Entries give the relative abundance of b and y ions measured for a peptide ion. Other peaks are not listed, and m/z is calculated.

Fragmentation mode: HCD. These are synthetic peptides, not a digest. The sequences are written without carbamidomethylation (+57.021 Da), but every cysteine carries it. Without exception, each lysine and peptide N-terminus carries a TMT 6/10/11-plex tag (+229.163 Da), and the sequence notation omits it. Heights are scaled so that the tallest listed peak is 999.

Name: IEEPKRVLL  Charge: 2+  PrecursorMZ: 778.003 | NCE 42
245.186 40 y2
343.254 889 b1
344.254 70 y3
472.297 999 b2
477.837 460 y6^2
500.355 210 y4
528.329 100 b5^2
542.358 200 y7^2
601.339 869 b3
606.379 539 b6^2
606.879 260 y8^2
655.913 120 b7^2
712.456 180 b8^2
954.666 959 y6
1055.650 70 b5
1083.709 290 y7
1212.751 420 y8

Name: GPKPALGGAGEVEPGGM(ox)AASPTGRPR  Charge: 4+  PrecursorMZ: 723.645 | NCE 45
175.119 260 y1
243.151 70 y4^2
272.172 20 y2
287.192 110 b1
342.201 120 y6^2
371.255 190 b3^2
384.244 20 b2
385.717 70 y7^2
419.781 20 b4^2
421.236 40 y8^2
428.273 20 y3
455.300 290 b5^2
456.754 80 y9^2
485.294 40 y4
511.842 200 b6^2
540.352 140 b7^2
568.863 350 b8^2
604.382 200 b9^2
632.893 500 b10^2
635.820 20 y13^2
697.414 999 b11^2
741.502 100 b3
746.948 210 b12^2
770.427 60 y7
811.469 230 b13^2
838.555 20 b4
841.464 40 y8
878.426 20 y18^2
909.592 40 b5
912.501 40 y9
917.017 10 b16^2
1022.676 40 b6
1079.698 30 b7
1136.719 20 b8
1264.778 20 b10
1393.820 40 b11
1621.931 20 b13

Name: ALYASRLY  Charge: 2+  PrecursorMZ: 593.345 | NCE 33
182.081 180 y1
295.165 170 y2
301.207 390 b1
414.291 300 b2
446.266 999 b6^2
451.266 20 y3
502.808 220 b7^2
538.298 60 y4
577.355 360 b3
609.336 140 y5
648.392 350 b4
735.424 140 b5
772.399 190 y6
885.483 230 y7

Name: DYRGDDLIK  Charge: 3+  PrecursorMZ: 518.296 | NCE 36
245.184 10 y2^2
332.684 80 b3^2
345.197 400 b1
361.195 10 b4^2
376.276 599 y1
418.709 380 b5^2
476.222 999 b6^2
489.360 290 y2
508.260 40 b2
523.314 10 y7^2
532.764 70 b7^2
589.306 70 b8^2
602.444 430 y3
604.845 639 y8^2
717.471 150 y4
721.383 30 b4
836.410 20 b5
889.519 60 y6
951.437 40 b6
1064.521 30 b7
1177.605 30 b8

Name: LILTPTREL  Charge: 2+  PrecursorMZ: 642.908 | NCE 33
132.102 40 y1
261.145 20 y2
343.254 999 b1
417.246 40 y3
456.338 539 b2
512.839 519 b7^2
569.422 360 b3
577.361 300 b8^2
615.346 220 y5
670.470 519 b4
716.394 180 y6
829.478 220 y7
868.570 40 b6
942.562 280 y8

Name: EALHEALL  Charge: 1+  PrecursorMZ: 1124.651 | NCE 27
359.213 70 b1
430.250 160 b2
543.334 539 b3
582.325 190 y5
680.393 539 b4
695.409 50 y6
766.446 80 y7
809.435 919 b5
880.473 929 b6
993.557 999 b7

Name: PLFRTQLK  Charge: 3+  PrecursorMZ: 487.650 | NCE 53
327.223 110 b1
372.242 50 b4^2
376.276 819 y1
440.307 999 b2
489.360 310 y2
543.337 30 b7^2
587.375 230 b3
617.418 70 y3
718.466 70 y4

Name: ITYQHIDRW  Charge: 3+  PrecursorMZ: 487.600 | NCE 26
205.097 20 y1
343.254 80 b1
361.198 130 y2
363.688 390 y5^2
427.717 10 y6^2
436.745 350 b5^2
444.302 400 b2
476.225 460 y3
493.287 70 b6^2
550.801 100 b7^2
559.773 30 y8^2
589.309 909 y4
607.365 569 b3
628.851 70 b8^2
726.368 809 y5
735.424 999 b4
854.427 60 y6
872.483 40 b5
1017.490 20 y7
1118.538 20 y8

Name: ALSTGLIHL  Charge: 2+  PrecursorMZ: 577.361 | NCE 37
269.161 809 y2
301.207 110 b1
382.245 40 y3
414.291 120 b2
501.323 80 b3
511.813 30 b8^2
602.371 80 b4
659.393 669 b5
772.477 999 b6
885.561 420 b7

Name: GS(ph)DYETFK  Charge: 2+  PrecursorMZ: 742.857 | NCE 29
287.192 200 b1
376.276 799 y1
454.190 220 b2
523.344 310 y2
569.217 599 b3
624.392 559 y3
753.434 230 y4
861.323 200 b5
916.498 999 y5
1031.525 410 y6

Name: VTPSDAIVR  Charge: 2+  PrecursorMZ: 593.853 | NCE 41
175.119 829 y1
274.187 90 y2
329.239 490 b1
387.271 50 y3
430.286 460 b2
458.309 999 y4
573.336 40 y5
614.371 50 b4
660.367 40 y6
729.398 859 b5
757.420 280 y7
800.435 559 b6
858.468 200 y8
913.519 150 b7

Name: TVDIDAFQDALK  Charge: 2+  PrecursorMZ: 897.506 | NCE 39
331.218 460 b1
376.276 649 y1
430.286 210 b2
489.360 240 y2
545.313 999 b3
560.397 679 y3
658.397 140 b4
675.424 160 y4
773.424 579 b5
803.482 120 y5
844.461 220 b6
950.551 90 y6
991.530 120 b7
1021.588 200 y7
1119.588 70 b8
1136.615 100 y8
1234.615 210 b9
1249.699 100 y9
1305.652 80 b10
1364.726 50 y10
1418.736 40 b11
1463.794 30 y11

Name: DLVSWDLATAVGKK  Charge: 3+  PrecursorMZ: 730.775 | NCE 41
345.197 719 b1
367.270 30 y2^2
376.276 380 y1
395.781 120 y3^2
445.315 130 y4^2
458.281 709 b2
480.834 140 y5^2
531.358 180 y6^2
557.350 719 b3
566.876 100 y7^2
623.418 210 y8^2
644.382 480 b4
680.932 70 y9^2
733.534 110 y2
773.971 50 y10^2
790.555 480 y3
817.488 110 y11^2
830.461 80 b5
867.022 30 y12^2
889.624 250 y4
908.024 30 b13^2
923.564 20 y13^2
945.488 999 b6
960.661 200 y5
1058.572 140 b7
1061.708 190 y6
1129.609 120 b8
1132.745 130 y7
1230.657 60 b9
1245.829 40 y8
1301.694 30 b10
1360.856 50 y9
1400.762 20 b11
1457.784 10 b12
1633.968 20 y11